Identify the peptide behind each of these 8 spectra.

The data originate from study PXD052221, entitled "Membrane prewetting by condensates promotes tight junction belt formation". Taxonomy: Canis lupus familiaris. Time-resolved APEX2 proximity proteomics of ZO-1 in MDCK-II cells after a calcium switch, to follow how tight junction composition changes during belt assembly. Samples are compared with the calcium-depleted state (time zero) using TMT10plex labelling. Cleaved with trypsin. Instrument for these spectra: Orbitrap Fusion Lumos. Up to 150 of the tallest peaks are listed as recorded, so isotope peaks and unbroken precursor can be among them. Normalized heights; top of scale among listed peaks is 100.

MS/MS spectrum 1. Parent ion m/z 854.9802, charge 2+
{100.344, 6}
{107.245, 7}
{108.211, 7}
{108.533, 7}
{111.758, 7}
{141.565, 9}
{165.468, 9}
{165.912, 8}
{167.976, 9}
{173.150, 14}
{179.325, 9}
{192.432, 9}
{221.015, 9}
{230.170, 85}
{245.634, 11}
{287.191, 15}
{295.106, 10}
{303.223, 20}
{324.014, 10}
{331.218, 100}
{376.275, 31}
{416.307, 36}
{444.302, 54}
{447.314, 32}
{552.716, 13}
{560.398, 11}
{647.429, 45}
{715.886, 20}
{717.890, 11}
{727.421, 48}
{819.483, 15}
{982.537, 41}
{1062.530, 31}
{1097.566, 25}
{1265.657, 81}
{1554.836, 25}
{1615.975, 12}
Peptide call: (tmt)-TLPADYGDSLAK(tmt)
Confidence in the match: 0.99
Error: +0.6 ppm
Protein match: Upstream-binding protein 1 (UBP1, A0A8I3PK54)
Measured neutral mass: 1707.946 Da
Ion assignments:
- intact tag, 230.17
- a1+, 303.22
- b1+, 331.22
- y1+, 376.28
- a2+, 416.31
- b2+, 444.30
- y2+, 447.31
- y3+, 560.40
- y4+, 647.43
- b5+, 727.42
- y6+, 819.48
- y7+, 982.54
- b8+, 1062.53
- y8+, 1097.57
- y10+, 1265.66

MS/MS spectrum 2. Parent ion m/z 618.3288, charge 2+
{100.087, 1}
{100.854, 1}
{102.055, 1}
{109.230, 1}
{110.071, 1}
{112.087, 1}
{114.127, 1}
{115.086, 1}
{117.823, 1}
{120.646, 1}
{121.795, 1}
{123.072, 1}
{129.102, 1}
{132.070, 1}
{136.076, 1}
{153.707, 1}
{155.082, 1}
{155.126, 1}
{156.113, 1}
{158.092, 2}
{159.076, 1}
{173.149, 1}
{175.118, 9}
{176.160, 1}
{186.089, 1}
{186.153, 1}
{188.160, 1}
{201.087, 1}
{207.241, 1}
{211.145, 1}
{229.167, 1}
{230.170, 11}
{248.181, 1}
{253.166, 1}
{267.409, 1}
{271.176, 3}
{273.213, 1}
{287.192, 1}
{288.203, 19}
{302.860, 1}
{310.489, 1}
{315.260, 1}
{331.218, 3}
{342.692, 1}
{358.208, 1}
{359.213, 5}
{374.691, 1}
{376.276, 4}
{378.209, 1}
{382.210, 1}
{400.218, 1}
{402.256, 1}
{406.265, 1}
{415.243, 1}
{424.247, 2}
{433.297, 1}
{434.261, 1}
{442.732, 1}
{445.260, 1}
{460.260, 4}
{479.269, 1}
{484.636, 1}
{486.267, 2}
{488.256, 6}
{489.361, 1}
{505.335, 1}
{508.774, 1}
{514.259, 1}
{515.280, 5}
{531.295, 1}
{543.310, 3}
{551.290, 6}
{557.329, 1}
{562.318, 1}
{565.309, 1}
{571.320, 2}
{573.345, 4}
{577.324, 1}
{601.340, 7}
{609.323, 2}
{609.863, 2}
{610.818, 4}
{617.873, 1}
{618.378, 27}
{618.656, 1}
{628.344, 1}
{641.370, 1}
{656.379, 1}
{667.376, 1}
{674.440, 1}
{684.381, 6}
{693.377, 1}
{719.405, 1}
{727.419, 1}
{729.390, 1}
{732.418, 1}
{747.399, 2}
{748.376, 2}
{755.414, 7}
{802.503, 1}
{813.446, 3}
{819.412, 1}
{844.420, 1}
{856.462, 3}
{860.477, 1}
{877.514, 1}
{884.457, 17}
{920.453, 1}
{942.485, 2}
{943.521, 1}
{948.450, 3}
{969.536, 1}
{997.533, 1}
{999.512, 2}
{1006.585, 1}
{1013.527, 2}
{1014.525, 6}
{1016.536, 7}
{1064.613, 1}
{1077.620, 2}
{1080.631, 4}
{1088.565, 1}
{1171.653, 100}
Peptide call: (tmt)-EELM(ox)AELR
Confidence in the match: 0.99
Error: +0.0 ppm
Measured neutral mass: 1234.643 Da
Ion assignments:
- imm(E), 102.06
- imm(R-NH3), 112.09
- y1-NH3+, 158.09
- y1+, 175.12
- intact tag, 230.17
- y2-NH3+, 271.18
- y2+, 288.20
- a1+, 331.22
- b1+, 359.21
- y3-NH3+, 400.22
- a2+, 460.26
- b2+, 488.26
- y5-CH4SO+, 571.32
- a3+, 573.35
- b3+, 601.34
- precursor-H2O++, 609.32
- b4-CH4SO+, 684.38
- b4+, 748.38
- b5-CH4SO+, 755.41
- y7-CH4SO+, 813.45
- b5+, 819.41
- b6-CH4SO+, 884.46
- b6+, 948.45

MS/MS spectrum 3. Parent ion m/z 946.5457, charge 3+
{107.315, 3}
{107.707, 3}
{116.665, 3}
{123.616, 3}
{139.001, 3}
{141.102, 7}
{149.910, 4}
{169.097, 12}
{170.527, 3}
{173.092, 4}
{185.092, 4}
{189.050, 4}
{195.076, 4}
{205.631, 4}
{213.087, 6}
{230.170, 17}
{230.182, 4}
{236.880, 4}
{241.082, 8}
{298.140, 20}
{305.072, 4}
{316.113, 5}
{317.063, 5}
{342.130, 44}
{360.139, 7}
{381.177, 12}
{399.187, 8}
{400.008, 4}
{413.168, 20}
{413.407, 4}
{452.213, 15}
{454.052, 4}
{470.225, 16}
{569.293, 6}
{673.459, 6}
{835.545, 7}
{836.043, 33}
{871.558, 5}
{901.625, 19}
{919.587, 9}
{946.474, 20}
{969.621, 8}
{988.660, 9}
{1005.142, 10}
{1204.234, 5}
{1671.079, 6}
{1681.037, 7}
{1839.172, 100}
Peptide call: (ac)-SETAPAETAVPAPVEK(tmt)SPAK(tmt)K(tmt)
Confidence in the match: 0.99
Error: -0.1 ppm
Protein match: H1.5 linker histone, cluster member (H1-5, A0A8C0P557)
Measured neutral mass: 2836.615 Da
Ion assignments:
- int. AP-CO, 141.10
- int. AP, 169.10
- int. TA, 173.09
- int. SP, 185.09
- intact tag, 230.17
- b2-H2O+, 241.08
- int. PAE, 298.14
- b3-H2O+, 342.13
- b3+, 360.14
- int. ETAP, 399.19
- b4-H2O+, 413.17
- int. PAETA, 470.23
- int. PAETAV, 569.29
- y6++, 673.46
- y9++, 836.04
- y10++, 871.56
- y4+, 901.63
- y12++, 969.62
- y5+, 988.66
- y13++, 1005.14
- y17++, 1204.23
- y9+, 1671.08
- y11+, 1839.17

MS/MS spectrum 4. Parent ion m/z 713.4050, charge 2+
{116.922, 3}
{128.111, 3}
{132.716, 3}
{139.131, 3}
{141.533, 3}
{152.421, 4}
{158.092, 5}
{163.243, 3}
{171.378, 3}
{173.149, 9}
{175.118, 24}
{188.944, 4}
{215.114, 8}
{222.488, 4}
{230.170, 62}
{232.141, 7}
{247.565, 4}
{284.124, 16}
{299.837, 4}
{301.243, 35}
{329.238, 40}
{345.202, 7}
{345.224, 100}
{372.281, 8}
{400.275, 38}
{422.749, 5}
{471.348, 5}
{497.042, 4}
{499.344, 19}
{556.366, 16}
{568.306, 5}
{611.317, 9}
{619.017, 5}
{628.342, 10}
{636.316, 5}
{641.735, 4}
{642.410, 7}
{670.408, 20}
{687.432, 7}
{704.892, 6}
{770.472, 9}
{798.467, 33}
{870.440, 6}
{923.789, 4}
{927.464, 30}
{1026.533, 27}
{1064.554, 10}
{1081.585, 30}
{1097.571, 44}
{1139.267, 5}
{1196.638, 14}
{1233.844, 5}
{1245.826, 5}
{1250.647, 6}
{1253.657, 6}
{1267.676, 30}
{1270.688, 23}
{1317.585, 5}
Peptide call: (tmt)-VAVGNQPADIGR
Confidence in the match: 0.99
Error: +1.1 ppm
Protein match: Interferon-induced GTP-binding protein Mx1 (MX1, Q9N0Y3)
Measured neutral mass: 1424.795 Da
Ion assignments:
- y1-NH3+, 158.09
- y1+, 175.12
- y2-NH3+, 215.11
- intact tag, 230.17
- y2+, 232.14
- int. PAD, 284.12
- a1+, 301.24
- b1+, 329.24
- y3+, 345.22
- a2+, 372.28
- b2+, 400.28
- a3+, 471.35
- b3+, 499.34
- b4+, 556.37
- y6-NH3+, 611.32
- y6+, 628.34
- a5+, 642.41
- b5+, 670.41
- precursor-NH3++, 704.89
- a6+, 770.47
- b6+, 798.47
- y8+, 870.44
- y9+, 927.46
- y10+, 1026.53
- b9-NH3+, 1064.55
- b9+, 1081.59
- y11+, 1097.57

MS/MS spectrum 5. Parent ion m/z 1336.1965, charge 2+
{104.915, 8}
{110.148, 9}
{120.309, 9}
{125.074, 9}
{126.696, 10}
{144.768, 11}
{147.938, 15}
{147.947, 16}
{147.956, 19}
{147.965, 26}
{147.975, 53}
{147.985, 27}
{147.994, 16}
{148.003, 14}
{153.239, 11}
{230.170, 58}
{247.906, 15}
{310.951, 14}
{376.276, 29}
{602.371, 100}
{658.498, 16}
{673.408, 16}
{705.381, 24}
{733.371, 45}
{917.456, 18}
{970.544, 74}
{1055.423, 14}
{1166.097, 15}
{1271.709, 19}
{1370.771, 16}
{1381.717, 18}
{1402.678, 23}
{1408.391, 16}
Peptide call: (tmt)-YGPGEPSPASETVVTPEAAPEK(tmt)
Confidence in the match: 0.90
Error: -0.4 ppm
Protein match: Neural cell adhesion molecule L1 (L1CAM, A0A8P0TCY1)
Measured neutral mass: 2670.378 Da
Ion assignments:
- intact tag, 230.17
- y1+, 376.28
- y3+, 602.37
- y4+, 673.41
- a5+, 705.38
- b5+, 733.37
- b7+, 917.46
- y7+, 970.54
- y11+, 1370.77
- b12+, 1402.68

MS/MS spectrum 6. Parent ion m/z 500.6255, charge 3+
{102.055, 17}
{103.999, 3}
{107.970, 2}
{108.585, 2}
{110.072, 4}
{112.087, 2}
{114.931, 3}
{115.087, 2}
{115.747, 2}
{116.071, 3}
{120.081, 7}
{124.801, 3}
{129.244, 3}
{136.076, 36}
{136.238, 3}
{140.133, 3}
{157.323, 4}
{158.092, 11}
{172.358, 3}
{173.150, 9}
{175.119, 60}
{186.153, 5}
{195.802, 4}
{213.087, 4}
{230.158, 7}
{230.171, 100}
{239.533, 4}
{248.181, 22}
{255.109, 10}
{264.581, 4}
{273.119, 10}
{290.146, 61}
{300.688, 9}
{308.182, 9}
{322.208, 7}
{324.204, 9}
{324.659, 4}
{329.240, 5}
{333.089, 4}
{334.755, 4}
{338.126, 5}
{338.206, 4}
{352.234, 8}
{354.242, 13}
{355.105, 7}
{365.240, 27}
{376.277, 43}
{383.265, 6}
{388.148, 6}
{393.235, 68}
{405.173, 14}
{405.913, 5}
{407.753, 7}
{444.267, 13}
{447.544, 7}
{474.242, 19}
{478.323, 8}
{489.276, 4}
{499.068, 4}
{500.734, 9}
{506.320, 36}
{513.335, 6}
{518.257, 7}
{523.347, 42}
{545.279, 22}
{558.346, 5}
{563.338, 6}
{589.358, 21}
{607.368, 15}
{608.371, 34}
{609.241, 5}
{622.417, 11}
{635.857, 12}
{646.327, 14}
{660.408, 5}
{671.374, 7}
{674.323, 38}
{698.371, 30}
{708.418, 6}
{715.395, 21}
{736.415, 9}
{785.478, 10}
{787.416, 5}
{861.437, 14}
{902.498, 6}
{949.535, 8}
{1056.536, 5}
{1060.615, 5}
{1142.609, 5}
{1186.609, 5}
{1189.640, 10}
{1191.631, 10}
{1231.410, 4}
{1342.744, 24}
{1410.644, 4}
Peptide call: (tmt)-VDRDYVFK(tmt)
Confidence in the match: 0.99
Error: -0.2 ppm
Measured neutral mass: 1498.855 Da
Ion assignments:
- imm(R-NH3), 112.09
- imm(F), 120.08
- imm(Y), 136.08
- intact tag, 230.17
- b3++, 300.69
- b1+, 329.24
- y1+, 376.28
- b2+, 444.27
- y2-NH3+, 506.32
- y2+, 523.35
- y3+, 622.42
- b4-NH3+, 698.37
- b4+, 715.40
- y4+, 785.48
- b5-NH3+, 861.44

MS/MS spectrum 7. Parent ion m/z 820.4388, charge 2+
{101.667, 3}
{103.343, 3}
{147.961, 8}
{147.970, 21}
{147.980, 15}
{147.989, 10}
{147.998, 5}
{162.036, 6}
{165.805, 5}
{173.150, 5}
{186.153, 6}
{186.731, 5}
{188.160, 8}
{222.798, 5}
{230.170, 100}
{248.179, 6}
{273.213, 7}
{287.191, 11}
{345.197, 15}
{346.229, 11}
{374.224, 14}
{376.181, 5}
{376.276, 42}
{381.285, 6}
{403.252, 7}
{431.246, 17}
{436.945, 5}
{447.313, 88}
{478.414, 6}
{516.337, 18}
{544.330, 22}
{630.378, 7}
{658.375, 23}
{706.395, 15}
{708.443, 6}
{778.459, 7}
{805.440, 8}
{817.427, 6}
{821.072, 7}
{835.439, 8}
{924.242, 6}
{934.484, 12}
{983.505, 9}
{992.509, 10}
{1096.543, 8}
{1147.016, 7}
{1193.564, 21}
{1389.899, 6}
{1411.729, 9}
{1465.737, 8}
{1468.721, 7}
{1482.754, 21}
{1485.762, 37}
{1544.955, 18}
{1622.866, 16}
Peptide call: (tmt)-GSGLNFEGSDAK(tmt)
Confidence in the match: 0.99
Error: +0.7 ppm
Protein match: AHNAK nucleoprotein (AHNAK, A0A8P0TN04)
Measured neutral mass: 1638.863 Da
Ion assignments:
- intact tag, 230.17
- b1+, 287.19
- a2+, 346.23
- b2+, 374.22
- y1+, 376.28
- a3+, 403.25
- b3+, 431.25
- y2+, 447.31
- a4+, 516.34
- b4+, 544.33
- a5+, 630.38
- b5+, 658.38
- y5+, 706.40
- b6+, 805.44
- y6-H2O+, 817.43
- y6+, 835.44
- b7+, 934.48
- y8+, 1096.54
- b10+, 1193.56

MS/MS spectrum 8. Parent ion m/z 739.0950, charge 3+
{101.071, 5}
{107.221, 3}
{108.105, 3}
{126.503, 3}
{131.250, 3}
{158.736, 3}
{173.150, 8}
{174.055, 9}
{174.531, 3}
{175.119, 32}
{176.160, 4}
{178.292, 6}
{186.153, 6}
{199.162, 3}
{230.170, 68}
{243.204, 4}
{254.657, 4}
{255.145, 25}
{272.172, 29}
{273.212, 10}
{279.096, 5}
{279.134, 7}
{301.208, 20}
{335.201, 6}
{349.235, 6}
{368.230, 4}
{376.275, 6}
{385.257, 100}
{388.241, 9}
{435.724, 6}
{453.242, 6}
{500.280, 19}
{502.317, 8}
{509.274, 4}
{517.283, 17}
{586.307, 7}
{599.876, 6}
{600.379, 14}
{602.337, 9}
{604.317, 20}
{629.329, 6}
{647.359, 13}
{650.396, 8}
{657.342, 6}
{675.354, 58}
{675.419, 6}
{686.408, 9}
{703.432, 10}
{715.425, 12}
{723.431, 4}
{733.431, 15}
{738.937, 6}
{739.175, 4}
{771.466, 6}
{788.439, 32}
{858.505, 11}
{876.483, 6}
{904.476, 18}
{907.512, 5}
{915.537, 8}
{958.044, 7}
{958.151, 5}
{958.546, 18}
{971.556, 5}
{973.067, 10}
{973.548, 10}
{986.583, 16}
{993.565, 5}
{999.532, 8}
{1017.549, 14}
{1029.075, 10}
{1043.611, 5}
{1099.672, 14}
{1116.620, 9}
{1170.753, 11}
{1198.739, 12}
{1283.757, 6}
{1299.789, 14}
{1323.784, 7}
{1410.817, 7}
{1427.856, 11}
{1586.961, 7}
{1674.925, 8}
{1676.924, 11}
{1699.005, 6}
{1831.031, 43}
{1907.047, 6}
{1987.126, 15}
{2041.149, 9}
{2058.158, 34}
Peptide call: (tmt)-ASESALQTVIK(tmt)EDLPR
Confidence in the match: 0.99
Error: +0.3 ppm
Measured neutral mass: 2214.263 Da
Ion assignments:
- imm(Q), 101.07
- y1+, 175.12
- intact tag, 230.17
- y2-NH3+, 255.15
- y2+, 272.17
- a1+, 273.21
- b1+, 301.21
- y3-NH3+, 368.23
- y3+, 385.26
- b2+, 388.24
- y4+, 500.28
- b3+, 517.28
- b4-H2O+, 586.31
- y8++, 599.88
- int. K(tmt)ED, 602.34
- b4+, 604.32
- y5+, 629.33
- a5+, 647.36
- y9++, 650.40
- b5-H2O+, 657.34
- b5+, 675.35
- int. IK(tmt)ED, 715.43
- precursor-NH3+++, 733.43
- b6+, 788.44
- b12++, 858.51
- b13-NH3++, 907.51
- y15++, 958.04
- y6+, 986.58
- b8-H2O+, 999.53
- b8+, 1017.55
- y7+, 1099.67
- b9+, 1116.62
- y8+, 1198.74
- y9+, 1299.79
- y10-NH3+, 1410.82
- y10+, 1427.86
- b11+, 1586.96
- y13+, 1699.01
- b13+, 1831.03
- b15+, 2041.15